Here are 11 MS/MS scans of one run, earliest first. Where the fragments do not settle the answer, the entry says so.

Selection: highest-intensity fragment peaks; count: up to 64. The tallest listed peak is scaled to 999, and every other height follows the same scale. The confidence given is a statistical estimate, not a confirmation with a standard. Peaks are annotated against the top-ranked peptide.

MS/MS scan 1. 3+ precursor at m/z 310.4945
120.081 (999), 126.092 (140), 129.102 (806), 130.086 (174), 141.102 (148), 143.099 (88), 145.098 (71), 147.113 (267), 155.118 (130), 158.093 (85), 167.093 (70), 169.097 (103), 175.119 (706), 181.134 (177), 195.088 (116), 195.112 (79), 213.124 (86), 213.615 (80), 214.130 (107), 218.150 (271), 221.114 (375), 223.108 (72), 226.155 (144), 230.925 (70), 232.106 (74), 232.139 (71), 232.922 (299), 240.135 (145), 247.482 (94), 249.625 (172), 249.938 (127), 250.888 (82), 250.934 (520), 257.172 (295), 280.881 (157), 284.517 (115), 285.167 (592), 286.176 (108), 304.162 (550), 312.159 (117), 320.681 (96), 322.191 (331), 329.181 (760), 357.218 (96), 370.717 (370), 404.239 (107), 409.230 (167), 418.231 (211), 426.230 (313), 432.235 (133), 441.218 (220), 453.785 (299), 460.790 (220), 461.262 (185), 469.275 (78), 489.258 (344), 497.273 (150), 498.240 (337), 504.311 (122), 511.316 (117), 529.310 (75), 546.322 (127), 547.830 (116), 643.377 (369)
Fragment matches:
ion	m/z
y1	175.119
y2	304.162
y3	441.218
y3^2	221.114
y4	498.240
y4^2	249.625
b2	214.130
b3	285.167
b4	432.235
b5	489.258
y1-NH3	158.093
a3	257.172
a4	404.239
a5	461.262
imm(F)	120.081
Possible peptides:
#1 RGAFGHER [99%]
Theoretical neutral mass: 928.4627 Da
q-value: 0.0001
Measured neutral mass: 928.462 Da
Order not fixed by the main ion series: R1-G2
Likely interfering peptide: KEAPAPPKAEAK, charge 4, m/z 309.93; its peaks: y1 147.113, y2 218.150, b3 329.181, y4 418.231, b5 497.273, y5 546.322, y6 643.377

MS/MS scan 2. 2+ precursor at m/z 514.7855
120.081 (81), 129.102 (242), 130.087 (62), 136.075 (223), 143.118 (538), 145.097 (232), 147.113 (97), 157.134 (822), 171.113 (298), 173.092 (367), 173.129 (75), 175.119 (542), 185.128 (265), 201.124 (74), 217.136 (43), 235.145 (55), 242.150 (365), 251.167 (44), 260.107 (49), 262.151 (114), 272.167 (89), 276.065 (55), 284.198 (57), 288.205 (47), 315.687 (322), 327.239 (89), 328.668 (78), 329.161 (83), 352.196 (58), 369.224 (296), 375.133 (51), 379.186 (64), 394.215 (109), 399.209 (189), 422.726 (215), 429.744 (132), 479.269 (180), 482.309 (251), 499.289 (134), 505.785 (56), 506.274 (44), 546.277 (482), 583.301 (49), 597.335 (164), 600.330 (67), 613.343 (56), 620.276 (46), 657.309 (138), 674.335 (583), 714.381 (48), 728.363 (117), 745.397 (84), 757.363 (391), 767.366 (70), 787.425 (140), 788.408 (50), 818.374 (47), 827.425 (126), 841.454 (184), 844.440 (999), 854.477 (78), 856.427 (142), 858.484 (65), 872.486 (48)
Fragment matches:
ion	m/z
y1	175.119
y2	262.151
y3	399.209
y4	546.277
y5	674.335
y6	787.425
y6^2	394.215
y7	844.440
y7^2	422.726
y8^2	479.269
b2	185.128
b3	242.150
y5-NH3	657.309
y5-H2O^2	328.668
y5-NH3^2	329.161
y7-NH3	827.425
b6-NH3	613.343
a2	157.134
p-H2O^2	505.785
p-NH3^2	506.274
internal-LG-CO	143.118
internal-LG	171.113
internal-LGL	284.198
imm(F)	120.081
Possible peptides:
#1 ALGLQFHSR [99%]
Theoretical neutral mass: 1027.5563 Da
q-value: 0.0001
Measured neutral mass: 1027.556 Da
Order not fixed by the main ion series: none
Likely interfering peptide: TAVC(+57.02)DIPPR, charge 2, m/z 514.76; its peaks: b2 173.092, y3 369.224, y4 482.309, y5 597.335, y6 757.363

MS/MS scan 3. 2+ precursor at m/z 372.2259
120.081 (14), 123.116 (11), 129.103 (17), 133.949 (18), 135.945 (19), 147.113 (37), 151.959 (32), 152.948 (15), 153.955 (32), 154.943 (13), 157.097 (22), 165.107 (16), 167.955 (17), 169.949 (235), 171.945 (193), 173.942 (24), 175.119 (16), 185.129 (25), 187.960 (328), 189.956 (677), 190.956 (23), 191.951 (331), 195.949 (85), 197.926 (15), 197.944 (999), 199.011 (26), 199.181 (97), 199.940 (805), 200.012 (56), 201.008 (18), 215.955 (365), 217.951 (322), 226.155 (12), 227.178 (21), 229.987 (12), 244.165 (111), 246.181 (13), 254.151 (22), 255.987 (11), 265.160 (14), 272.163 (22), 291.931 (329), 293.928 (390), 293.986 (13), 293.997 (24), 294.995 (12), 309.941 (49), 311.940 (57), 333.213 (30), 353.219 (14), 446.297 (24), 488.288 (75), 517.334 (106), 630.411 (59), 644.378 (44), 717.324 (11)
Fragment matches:
ion	m/z
y1	147.113
y2	244.165
y4	488.288
y6	644.378
b2	157.097
b4	353.219
y2-H2O	226.155
a2	129.103
imm(F)	120.081
Possible peptides:
#1 VGVPFPK [90%]
Theoretical neutral mass: 742.4378 Da
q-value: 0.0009
Measured neutral mass: 742.437 Da
Order not fixed by the main ion series: none

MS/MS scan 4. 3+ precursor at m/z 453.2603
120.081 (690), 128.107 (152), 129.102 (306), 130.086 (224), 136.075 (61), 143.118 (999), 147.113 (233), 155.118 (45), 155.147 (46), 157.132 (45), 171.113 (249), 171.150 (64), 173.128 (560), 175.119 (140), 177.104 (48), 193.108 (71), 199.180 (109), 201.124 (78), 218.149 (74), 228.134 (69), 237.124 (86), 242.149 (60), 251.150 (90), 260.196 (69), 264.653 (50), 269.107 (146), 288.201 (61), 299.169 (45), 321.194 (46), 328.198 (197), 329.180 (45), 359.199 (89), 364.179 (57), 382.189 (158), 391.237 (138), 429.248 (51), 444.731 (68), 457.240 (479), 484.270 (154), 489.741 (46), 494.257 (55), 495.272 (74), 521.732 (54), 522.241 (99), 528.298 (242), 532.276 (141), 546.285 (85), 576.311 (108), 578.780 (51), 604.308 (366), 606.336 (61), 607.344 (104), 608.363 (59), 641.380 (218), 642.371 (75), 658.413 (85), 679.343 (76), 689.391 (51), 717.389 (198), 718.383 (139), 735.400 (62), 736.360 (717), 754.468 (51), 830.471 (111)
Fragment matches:
ion	m/z
y1	147.113
y5	604.308
y6	717.389
y6^2	359.199
y7	830.471
b4	528.298
b4^2	264.653
b5	641.380
b5^2	321.194
b6	754.468
b10^2	606.336
y1-H2O	129.102
y1-NH3	130.086
imm(F)	120.081
Possible peptides:
#1 (-17.03)-QLFRIIQMPTK [90%]
Theoretical neutral mass: 1356.7588 Da
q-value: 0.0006
Measured neutral mass: 1356.759 Da
Order not fixed by the main ion series: Q1-R4, Q7-T10
Likely interfering peptide: GLGFDEIR, charge 2, m/z 453.74; its peaks: b2 171.113, y1 175.119, b3 228.134, y2 288.201, y4 532.276, y5 679.343, y6 736.360

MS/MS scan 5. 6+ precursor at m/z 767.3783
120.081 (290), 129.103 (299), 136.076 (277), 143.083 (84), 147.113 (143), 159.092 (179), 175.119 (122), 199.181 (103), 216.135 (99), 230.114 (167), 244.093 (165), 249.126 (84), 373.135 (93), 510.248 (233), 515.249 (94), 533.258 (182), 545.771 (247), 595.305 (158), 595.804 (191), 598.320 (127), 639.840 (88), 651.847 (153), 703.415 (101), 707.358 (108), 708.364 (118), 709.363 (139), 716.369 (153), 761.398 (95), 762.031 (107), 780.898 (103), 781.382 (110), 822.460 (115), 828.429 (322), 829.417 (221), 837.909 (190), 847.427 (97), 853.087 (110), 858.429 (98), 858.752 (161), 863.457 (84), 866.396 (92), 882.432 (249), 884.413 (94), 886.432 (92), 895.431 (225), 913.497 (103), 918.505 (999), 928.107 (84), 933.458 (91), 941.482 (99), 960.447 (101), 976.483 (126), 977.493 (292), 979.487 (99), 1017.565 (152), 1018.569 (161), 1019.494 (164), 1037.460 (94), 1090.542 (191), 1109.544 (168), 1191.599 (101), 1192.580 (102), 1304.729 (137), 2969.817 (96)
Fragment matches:
ion	m/z
y1	175.119
y8	882.432
y9	1019.494
y9^2	510.248
y10	1090.542
y10^2	545.771
y11^2	595.305
y12^2	651.847
y13^2	716.369
y14^2	780.898
y15^2	837.909
b5	533.258
b16^2	960.447
b23^3	895.431
y13-H2O^2	707.358
b5-H2O	515.249
internal-NEE	373.135
imm(F)	120.081
imm(Y)	136.076
imm(W)	159.092
y11^2 iso1	595.804
Possible peptides:
#1 STSKEPVDFEQWIEKDLVHTEGQLQNEEIVAHDGSATYLR [90%]
Theoretical neutral mass: 4598.2201 Da
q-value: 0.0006
Measured neutral mass: 4598.226 Da
Order not fixed by the main ion series: S1-E5, P6-D16, L17-Q23, L24-Q25, D33-L39

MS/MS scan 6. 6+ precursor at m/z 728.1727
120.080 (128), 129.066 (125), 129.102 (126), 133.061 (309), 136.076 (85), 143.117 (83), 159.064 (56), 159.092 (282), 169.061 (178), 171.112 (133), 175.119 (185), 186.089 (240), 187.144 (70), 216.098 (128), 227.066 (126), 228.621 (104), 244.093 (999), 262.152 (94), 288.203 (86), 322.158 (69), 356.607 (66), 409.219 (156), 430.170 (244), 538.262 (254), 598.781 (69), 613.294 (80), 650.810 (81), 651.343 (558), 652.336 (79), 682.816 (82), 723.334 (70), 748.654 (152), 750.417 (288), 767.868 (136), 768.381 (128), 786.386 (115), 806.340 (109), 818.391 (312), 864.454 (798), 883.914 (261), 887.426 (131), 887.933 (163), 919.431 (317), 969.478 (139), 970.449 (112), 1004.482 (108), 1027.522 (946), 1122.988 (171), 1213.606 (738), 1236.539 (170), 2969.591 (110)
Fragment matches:
ion	m/z
y1	175.119
y9	1236.539
y10^2	682.816
y12^2	767.868
y13^2	818.391
y14^2	883.914
y15^2	919.431
y15^3	613.294
y17^2	1004.482
b2	186.089
b19^3	748.654
y11-H2O^2	723.334
y15-CH4SO^2	887.426
b2-NH3	169.061
imm(Y)	136.076
y15-CH4SO^2 iso1	887.933
Possible peptides:
#1 GQDMETEAHQNKLEEM(+15.99)INELAVAMTAVKHEQEYM(+15.99)EVR [50%]
#2 GQDM(+15.99)ETEAHQNKLEEMINELAVAMTAVKHEQEYM(+15.99)EVR [40%]
Too few site-determining ions to place the modification firmly.
Measured neutral mass: 4362.993 Da

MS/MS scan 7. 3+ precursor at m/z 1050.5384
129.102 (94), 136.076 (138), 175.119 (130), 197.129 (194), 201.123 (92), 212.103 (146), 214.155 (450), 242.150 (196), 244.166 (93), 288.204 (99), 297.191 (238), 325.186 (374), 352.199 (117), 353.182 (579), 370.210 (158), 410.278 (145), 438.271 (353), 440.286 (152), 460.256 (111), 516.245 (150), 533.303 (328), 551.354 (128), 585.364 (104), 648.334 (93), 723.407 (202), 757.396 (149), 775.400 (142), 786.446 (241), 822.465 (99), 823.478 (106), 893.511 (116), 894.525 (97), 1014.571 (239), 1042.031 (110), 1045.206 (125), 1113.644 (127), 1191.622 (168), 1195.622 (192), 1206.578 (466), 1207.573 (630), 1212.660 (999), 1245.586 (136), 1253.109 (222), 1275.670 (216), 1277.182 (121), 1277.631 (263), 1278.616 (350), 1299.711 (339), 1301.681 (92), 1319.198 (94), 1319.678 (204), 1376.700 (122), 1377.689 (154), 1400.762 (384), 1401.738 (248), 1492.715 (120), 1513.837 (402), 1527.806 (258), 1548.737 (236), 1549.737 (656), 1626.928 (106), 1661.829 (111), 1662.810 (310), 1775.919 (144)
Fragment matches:
ion	m/z
y5	585.364
y8	1014.571
y9	1113.644
y11	1299.711
y12	1400.762
y13	1513.837
y14	1626.928
b2	242.150
b3	370.210
y1-H2O	129.102
b3-H2O	352.199
b3-NH3	353.182
b4-NH3	516.245
a2	214.155
imm(Y)	136.076
Possible peptides:
#1 QIQYLDSM(+15.99)NGEDLLLTGEVSWRPLVEK [90%]
Theoretical neutral mass: 3148.5751 Da
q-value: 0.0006
Measured neutral mass: 3148.593 Da
Order not fixed by the main ion series: Q1-I2, Y4-L13, G17-E18, S20-R22, P23-K27

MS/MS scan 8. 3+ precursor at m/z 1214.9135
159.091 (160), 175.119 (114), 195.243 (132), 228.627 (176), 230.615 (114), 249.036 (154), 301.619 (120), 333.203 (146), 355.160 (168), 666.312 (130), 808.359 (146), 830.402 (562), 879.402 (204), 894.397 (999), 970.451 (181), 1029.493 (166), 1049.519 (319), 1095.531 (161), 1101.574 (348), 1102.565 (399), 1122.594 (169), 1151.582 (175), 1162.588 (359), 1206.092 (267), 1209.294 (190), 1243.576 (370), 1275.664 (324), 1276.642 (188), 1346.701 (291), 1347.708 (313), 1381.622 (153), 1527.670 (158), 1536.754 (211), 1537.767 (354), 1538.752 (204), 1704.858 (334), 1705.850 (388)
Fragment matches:
ion	m/z
y1	175.119
y6	666.312
y8	894.397
y11	1243.576
b6	808.359
b7	879.402
b9	1049.519
b10	1162.588
b11	1275.664
b12	1346.701
b15	1704.858
y8-CH4SO	830.402
internal-PQE	355.160
imm(W)	159.091
b12 iso1	1347.708
b15 iso1	1705.850
Possible peptides:
#1 YREDLMAGIIIAGWDPQEGGQVYSVPMGGM(+15.99)MVR [45%]
#2 YREDLMAGIIIAGWDPQEGGQVYSVPMGGMM(+15.99)VR [35%]
#3 YREDLMAGIIIAGWDPQEGGQVYSVPM(+15.99)GGMMVR [5%]
Too few site-determining ions to place the modification firmly.
Measured neutral mass: 3641.719 Da

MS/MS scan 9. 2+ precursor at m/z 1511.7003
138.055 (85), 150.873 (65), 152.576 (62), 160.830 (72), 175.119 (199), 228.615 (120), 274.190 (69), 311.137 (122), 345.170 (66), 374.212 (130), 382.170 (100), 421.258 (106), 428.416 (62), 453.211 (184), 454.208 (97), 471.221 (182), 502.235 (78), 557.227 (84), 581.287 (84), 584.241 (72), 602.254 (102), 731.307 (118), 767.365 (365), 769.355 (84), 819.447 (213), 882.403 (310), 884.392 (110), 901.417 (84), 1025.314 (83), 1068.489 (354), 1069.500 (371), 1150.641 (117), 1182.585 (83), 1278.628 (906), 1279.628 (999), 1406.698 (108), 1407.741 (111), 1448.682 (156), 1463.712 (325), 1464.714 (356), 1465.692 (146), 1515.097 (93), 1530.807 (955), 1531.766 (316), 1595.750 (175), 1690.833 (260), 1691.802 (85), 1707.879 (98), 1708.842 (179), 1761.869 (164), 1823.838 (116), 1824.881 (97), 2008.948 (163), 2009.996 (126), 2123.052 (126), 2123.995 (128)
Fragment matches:
ion	m/z
y1	175.119
y2	274.190
y3	421.258
y4	581.287
y5	767.365
y6	882.403
y8	1068.489
y10	1278.628
y11	1406.698
y12	1463.712
b5	471.221
b6	602.254
b7	731.307
b9	901.417
y14-NH3	1690.833
b3-H2O	311.137
b4-H2O	382.170
b5-H2O	453.211
b6-H2O	584.241
b9-NH3	884.392
b18-H2O	1823.838
b21-NH3	2123.995
y8 iso1	1069.500
y10 iso1	1279.628
y12 iso1	1464.714
Possible peptides:
#1 EAQAAMEGLNGQDLMGQPISVDWC(+57.02)FVR [99%]
Theoretical neutral mass: 3021.3783 Da
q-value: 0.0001
Measured neutral mass: 3021.386 Da
Order not fixed by the main ion series: E1-A5, G8-L9, N10-M15, P18-I19, S20-V21

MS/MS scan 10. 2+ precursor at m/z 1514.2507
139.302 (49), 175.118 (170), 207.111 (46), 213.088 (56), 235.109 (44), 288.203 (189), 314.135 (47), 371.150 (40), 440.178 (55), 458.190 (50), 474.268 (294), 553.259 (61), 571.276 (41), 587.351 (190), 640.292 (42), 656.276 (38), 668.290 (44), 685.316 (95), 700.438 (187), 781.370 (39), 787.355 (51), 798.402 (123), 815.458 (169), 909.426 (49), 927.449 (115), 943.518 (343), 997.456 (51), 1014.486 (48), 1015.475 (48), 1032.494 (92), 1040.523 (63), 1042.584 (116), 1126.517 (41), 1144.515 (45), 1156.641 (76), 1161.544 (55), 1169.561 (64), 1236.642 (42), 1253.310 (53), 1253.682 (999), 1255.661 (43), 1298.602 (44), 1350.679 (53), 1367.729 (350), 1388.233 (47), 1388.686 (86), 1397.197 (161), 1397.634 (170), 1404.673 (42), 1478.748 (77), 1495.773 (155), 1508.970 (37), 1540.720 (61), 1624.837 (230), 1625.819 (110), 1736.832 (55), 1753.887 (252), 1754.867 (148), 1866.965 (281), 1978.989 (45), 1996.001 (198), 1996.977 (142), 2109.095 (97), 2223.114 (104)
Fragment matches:
ion	m/z
y1	175.118
y2	288.203
y4	474.268
y5	587.351
y6	700.438
y7	815.458
y8	943.518
y9	1042.584
y10	1156.641
y11	1253.682
y12	1367.729
y13	1495.773
y14	1624.837
y15	1753.887
y16	1866.965
y17	1996.001
y18	2109.095
y19	2223.114
y25^2	1397.197
b2	235.109
b10	1032.494
b11	1161.544
y11-NH3	1236.642
y12-NH3	1350.679
y13-NH3	1478.748
y15-NH3	1736.832
y17-NH3	1978.989
y25-NH3^2	1388.686
b8-H2O	787.355
b10-H2O	1014.486
b10-NH3	1015.475
b11-NH3	1144.515
a2	207.111
internal-PD	213.088
internal-PDT	314.135
internal-PDTGS	458.190
internal-PDTGSL	571.276
Possible peptides:
#1 SFPDTGSLNLELEEQNPNVQDILGELR [99%]
Theoretical neutral mass: 3026.4833 Da
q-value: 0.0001
Measured neutral mass: 3026.487 Da
Order not fixed by the main ion series: S1-F2, P3-L8, G24-E25

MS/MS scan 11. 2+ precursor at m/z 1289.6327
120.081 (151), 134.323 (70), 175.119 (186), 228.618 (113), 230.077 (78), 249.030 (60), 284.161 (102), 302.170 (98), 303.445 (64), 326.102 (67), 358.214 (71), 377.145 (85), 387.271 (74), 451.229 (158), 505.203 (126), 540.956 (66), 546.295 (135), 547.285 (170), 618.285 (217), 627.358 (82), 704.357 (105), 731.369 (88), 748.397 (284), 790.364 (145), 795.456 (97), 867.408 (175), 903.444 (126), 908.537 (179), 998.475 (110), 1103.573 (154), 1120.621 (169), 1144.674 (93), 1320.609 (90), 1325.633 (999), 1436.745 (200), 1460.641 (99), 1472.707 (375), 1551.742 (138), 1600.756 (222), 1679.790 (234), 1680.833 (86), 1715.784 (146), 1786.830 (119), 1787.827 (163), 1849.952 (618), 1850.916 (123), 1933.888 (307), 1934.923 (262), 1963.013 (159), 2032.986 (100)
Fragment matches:
ion	m/z
y1	175.119
y3	451.229
y6	748.397
y11	1325.633
y12	1472.707
y14	1600.756
y15	1715.784
y16	1786.830
y17	1933.888
y18	2032.986
b3	302.170
b5	546.295
y6-NH3	731.369
b3-H2O	284.161
b6-H2O	627.358
internal-LLM	358.214
imm(F)	120.081
y16 iso1	1787.827
Possible peptides:
#1 TSLLMVFADGAFPESYTPTVFER [99%]
Theoretical neutral mass: 2577.2461 Da
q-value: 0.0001
Measured neutral mass: 2577.251 Da
Order not fixed by the main ion series: T1-L3, L4-M5, G10-A11, P13-T17, P18-V20, F21-E22

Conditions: organism=Homo sapiens. The study describes a substrate-bound membranous 'footprint of death' (FOOD) left by retracting apoptotic cells, which vesicularises into large extracellular vesicles. Label-free proteomics compared proteins in FOOD enriched in situ from A431 cells after apoptosis induction with proteins in apoptotic cells. Each sample was separated by gel electrophoresis into 10 bands analysed separately. Conditions of this sample: strain: A431; treatment: BH3-mimetic cocktail (ABT-737 plus S63845); dose: 2.5 µM ABT-737, 0.5 µM S63845. Proteolysis was carried out with trypsin. Instrument used: Orbitrap Eclipse. Fragmentation used: HCD.